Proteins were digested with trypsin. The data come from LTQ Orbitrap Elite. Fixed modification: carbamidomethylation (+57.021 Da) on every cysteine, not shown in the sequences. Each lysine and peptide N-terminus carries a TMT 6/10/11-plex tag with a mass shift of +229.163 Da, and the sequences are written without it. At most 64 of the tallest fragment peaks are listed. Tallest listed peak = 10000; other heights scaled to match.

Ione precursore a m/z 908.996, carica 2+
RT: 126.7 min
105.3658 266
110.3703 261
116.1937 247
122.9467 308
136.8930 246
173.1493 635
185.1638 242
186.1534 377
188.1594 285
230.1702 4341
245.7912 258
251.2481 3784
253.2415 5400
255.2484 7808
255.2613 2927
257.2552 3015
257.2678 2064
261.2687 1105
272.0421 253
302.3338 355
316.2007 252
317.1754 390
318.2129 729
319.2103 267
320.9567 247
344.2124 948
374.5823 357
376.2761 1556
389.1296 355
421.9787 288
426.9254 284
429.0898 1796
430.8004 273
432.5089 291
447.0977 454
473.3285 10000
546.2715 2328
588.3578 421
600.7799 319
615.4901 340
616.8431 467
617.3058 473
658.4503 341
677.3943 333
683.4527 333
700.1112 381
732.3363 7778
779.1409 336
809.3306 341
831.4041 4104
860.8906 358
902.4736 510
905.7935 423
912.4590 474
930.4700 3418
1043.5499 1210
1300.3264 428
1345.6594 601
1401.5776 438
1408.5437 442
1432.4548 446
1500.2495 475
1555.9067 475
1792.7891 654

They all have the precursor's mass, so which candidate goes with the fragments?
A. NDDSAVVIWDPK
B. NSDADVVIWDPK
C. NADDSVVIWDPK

B, that is, NSDADVVIWDPK. The b and y ion matches total 8 for A, 10 for B and 8 for C.

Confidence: very strong, 99%
Peak assignments:
230.17	intact tag
344.21	b1
376.28	y1
389.13	int. SDAD
473.33	y2
546.27	b3
588.36	y3
617.31	b4
732.34	b5
831.40	b6
902.47	a7
912.46	b7-H2O
930.47	b7
1043.55	b8